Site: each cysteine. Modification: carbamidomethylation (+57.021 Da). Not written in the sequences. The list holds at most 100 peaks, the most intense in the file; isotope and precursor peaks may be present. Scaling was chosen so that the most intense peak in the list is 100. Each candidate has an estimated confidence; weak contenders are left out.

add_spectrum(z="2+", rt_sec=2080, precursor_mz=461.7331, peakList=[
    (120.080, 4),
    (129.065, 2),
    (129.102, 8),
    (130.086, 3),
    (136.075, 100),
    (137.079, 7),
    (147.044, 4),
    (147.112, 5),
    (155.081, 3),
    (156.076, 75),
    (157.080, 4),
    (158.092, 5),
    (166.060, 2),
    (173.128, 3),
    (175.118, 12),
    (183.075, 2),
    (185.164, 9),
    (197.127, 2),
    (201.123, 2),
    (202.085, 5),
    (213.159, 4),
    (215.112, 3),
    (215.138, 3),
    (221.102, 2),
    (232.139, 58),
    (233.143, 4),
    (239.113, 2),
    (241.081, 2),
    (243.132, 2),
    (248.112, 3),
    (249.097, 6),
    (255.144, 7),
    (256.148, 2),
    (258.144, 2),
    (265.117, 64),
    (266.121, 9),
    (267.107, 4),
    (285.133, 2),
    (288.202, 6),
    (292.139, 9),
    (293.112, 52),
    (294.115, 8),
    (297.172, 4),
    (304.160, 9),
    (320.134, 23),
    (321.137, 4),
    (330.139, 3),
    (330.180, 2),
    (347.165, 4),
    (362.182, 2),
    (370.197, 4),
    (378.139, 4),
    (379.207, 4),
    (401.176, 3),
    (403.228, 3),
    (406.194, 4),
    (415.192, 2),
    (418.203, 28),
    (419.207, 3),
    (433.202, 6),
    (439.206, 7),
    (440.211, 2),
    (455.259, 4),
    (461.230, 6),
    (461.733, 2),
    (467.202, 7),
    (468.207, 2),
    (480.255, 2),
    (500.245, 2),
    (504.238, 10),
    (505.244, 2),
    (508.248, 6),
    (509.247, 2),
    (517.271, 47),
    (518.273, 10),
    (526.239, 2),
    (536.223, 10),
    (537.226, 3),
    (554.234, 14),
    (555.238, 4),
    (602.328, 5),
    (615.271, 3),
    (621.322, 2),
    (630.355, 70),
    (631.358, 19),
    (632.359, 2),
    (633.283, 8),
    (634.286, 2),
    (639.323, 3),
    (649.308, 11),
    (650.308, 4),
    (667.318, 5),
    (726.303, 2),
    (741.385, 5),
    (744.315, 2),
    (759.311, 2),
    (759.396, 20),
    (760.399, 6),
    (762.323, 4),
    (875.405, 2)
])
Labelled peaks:
y1 +R: 175.118
y2 +G: 232.139
y3 +D: 347.165
y4 +A: 418.203
y5 +V: 517.271
y6 +I: 630.355
y7 +E: 759.396
b2 +YE: 293.112
b3 +I: 406.194
y1-NH3: 158.092
y2-NH3: 215.112
y3-NH3: 330.139
y4-NH3: 401.176
y5-NH3: 500.245
y7-H2O: 741.385
a2: 265.117
prec++: 461.733
internal IV-CO: 185.164
internal IV: 213.159
internal EI-CO: 215.138
internal EI: 243.132
imm. Y: 136.075
imm. Y isotope: 137.079
y2 isotope: 233.143
a2 isotope: 266.121
b2 isotope: 294.115
y4 isotope: 419.207
y5 isotope: 518.273
y6 isotope: 631.358
y6 2nd isotope: 632.359
y7 isotope: 760.399
Candidate: YEIVADGR (confidence 99%)
Chemical formula: C40H63N11O14
Calculated monoisotopic mass: 921.4556 Da
Backbone bonds with an ion: 7 of 7
Source protein: Titin (Ttn, A2ASS6)
Location: 14119-14126
Observed mass: 921.452 Da
Likely interfering peptide: IQHELEEAEER [z=3] - y2 304.160, b3 379.207, y3 433.202, y4 504.238, b4 508.248, y5 633.283, y6 762.323, y7 875.405

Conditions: The sample derives from Mus musculus. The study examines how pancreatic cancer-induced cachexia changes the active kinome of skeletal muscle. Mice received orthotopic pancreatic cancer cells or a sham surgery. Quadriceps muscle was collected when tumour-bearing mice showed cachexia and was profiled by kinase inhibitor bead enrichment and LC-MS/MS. Digestion of the proteins employed trypsin. Spectra were acquired by HCD fragmentation; the instrument was Q Exactive HF.